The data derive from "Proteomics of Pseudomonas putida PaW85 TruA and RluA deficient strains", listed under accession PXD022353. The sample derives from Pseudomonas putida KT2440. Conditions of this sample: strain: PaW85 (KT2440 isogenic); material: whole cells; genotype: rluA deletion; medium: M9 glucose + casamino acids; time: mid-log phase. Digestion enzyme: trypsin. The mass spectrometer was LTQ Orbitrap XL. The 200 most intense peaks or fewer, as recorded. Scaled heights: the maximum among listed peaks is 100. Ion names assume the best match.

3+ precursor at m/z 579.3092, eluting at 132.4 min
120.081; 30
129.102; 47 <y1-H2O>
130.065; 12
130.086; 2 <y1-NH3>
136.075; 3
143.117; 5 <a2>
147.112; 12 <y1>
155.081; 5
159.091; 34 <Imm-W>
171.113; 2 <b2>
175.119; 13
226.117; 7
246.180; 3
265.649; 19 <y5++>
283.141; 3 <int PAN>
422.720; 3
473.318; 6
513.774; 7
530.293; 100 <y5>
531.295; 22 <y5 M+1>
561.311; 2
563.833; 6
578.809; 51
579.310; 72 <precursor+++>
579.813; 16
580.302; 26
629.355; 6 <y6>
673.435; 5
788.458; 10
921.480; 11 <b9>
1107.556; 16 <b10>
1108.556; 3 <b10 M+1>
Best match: VAQLHIDSGWVPANTK [high]
Molecular formula: C78H122N22O23
Mass error: +0.3 ppm
Intensity explained: 63%
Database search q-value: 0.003
Protein: Probable protein kinase UbiB (ubiB, A5WA47)
Observed mass: 1734.906 Da